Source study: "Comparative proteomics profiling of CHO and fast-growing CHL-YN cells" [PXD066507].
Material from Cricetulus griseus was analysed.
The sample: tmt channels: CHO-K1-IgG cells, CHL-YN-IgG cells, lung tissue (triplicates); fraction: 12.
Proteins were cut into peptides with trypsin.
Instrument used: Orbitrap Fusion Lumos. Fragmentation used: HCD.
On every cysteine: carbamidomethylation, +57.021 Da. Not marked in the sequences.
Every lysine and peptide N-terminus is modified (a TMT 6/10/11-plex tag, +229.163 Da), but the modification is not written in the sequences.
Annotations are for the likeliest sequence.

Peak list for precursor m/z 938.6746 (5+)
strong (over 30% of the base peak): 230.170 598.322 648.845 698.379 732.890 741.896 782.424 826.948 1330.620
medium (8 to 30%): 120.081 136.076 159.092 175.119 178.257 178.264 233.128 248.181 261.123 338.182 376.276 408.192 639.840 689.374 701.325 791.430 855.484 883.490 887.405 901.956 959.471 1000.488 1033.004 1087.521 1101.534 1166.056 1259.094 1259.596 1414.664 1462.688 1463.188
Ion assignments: 175.119 = y1 +R | 338.182 = y2 +Y | 701.325 = y5 +YAE | 887.405 = y6 +W | 1000.488 = y7 +L | 1087.521 = y8 +S | 1330.620 = y10 +GW | 901.956 = y12++ +KD | 959.471 = y13++ +D | 1033.004 = y14++ +F | 1101.534 = y15++ +H | 1166.056 = y16++ +E | 1259.094 = y17++ +W | 1462.688 = y20++ +PYF | 598.322 = b6++ | 648.845 = b7++ +T | 698.379 = b8++ +V | 741.896 = b9++ +S | 791.430 = b10++ +V | 826.948 = b11++ +A | 883.490 = b12++ +L | 261.123 = y4-NH3++ | 639.840 = b7-H2O++ | 689.374 = b8-H2O++ | 732.890 = b9-H2O++ | 782.424 = b10-H2O++ | 408.192 = PYF internal | 120.081 = imm. F | 136.076 = imm. Y | 159.092 = imm. W | 230.170 = tag ion | 1259.596 = y17++ isotope | 1463.188 = y20++ isotope
Sequences that fit:
- KYSNEDTVSVALPYFWEHFDKDGWSLWYAEYR | near certain
PTMs: only the fixed ones; Molecular formula: C214[13C]12H313N46[15N]3O60; Calculated mass: 4688.3261 Da; Error: +2.2 ppm; Backbone bonds with an ion: 20 of 31